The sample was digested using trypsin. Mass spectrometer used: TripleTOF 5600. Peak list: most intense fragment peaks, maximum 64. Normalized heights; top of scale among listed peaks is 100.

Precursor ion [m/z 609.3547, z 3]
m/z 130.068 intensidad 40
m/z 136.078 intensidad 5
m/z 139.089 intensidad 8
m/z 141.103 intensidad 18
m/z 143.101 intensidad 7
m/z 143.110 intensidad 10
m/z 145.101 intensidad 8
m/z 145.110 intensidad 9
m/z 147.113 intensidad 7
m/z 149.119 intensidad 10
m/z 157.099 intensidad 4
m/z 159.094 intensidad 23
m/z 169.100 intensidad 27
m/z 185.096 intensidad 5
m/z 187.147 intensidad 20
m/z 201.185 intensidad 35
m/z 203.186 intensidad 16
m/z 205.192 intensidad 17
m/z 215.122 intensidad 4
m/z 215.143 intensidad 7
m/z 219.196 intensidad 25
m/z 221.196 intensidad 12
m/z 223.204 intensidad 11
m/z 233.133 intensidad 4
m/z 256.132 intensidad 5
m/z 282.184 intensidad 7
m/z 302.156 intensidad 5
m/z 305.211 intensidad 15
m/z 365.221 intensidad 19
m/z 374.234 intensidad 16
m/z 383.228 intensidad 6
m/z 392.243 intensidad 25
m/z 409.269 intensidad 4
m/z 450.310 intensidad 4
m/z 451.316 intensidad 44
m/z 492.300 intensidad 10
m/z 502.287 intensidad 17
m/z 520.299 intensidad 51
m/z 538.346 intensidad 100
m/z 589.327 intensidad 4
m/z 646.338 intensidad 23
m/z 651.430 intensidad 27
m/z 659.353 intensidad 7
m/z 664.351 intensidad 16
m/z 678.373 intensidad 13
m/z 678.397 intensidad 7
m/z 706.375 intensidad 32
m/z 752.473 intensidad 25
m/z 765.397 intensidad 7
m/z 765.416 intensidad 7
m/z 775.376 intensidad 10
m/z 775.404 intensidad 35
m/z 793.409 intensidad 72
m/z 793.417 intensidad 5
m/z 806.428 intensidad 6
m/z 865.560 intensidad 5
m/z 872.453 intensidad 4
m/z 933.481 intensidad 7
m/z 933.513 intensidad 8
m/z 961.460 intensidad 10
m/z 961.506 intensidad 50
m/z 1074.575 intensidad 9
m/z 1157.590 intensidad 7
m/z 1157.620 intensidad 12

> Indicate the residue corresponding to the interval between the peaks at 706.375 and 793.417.
The gap is 87.042, which matches serine (S), residue mass 87.032.

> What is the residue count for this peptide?
Residue count: 11.

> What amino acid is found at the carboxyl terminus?
K, lysine.

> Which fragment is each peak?
y1 +K(+304.21) (451.316), y2 +S (538.346), y3 +I (651.430), y4 +T (752.473), y5 +L (865.560), y8^3+ +SPA (374.234), b1 +(+304.21)-S (392.243), b2 +Q (520.299), b3 +W (706.375), b4 +S (793.417), b6 +PA (961.506), b7 +L (1074.575), b2-H2O (502.287), b4-H2O (775.404), b5-H2O (872.453), b8-H2O (1157.620), a2 (492.300), a3 (678.397), a4 (765.416), internal PALT (383.228), imm(W) (159.094), tag ion (305.211)

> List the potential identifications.
(+304.21)-SQWSPALTISK(+304.21)
Certainty: 0.99